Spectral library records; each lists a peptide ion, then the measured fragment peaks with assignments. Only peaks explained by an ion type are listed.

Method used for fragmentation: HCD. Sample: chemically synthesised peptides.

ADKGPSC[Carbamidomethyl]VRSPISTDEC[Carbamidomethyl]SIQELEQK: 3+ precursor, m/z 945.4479
129.102=460 y1-H2O+
257.159=117 y2-H2O+
258.144=76 y2-NH3+
275.170=161 y2+
297.155=142 b3-H2O+
315.165=166 b3+
372.188=239 b4+
404.212=160 y3+
517.297=139 y4+
529.755=75 b10++
634.825=207 b12++
646.340=133 y5+
678.338=169 b13++
774.397=163 y6+
786.378=340 b15++
850.898=234 b16++
883.428=743 y23+++
887.485=76 y7+
921.763=129 y24+++
930.912=137 b17++
939.442=1000 precursor-H2O+++
974.417=88 b18++
974.519=85 y8+
1030.969=193 b19++
1094.997=87 b20++
1095.500=152 b20++ isotope
1134.545=199 y9+
1159.522=175 b21++
1216.055=83 b22++
1232.079=484 y21++
1251.574=87 y22-H2O++
1260.588=905 y22++
1263.579=119 y10+
1272.074=109 b23-NH3++
1280.588=331 b23++
1344.617=88 b24++
1566.685=93 y13+
How sure: confident, 99%

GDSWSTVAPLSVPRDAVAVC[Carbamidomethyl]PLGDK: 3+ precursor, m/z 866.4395
159.092=93 immonium W
246.124=18 internal SW-CO
260.087=23 b3+
274.119=32 internal SW
418.172=83 a4+
428.157=101 b4-H2O+
446.167=64 b4+
505.203=22 a5+
515.188=45 b5-H2O+
529.298=14 y5+
533.199=63 b5+
616.237=43 b6-H2O+
634.247=54 b6+
689.326=25 y6+
699.366=110 y13++
705.320=22 a7+
715.305=139 b7-H2O+
733.316=132 b7+
748.899=43 y14++
776.357=13 a8+
780.081=34 y22+++
786.342=91 b8-H2O+
788.393=16 y7+
792.415=34 y15++
804.352=86 b8+
859.433=25 y8+
860.442=156 precursor-H2O+++
869.938=15 b17++
897.484=773 y17++
933.003=1000 y18++
958.511=10 y9+
982.538=326 y19++
1033.061=263 y20++
1067.573=15 y21-H2O++
1076.578=385 y21++
1169.627=13 y22++
1200.586=15 b12+
How sure: confident, 99%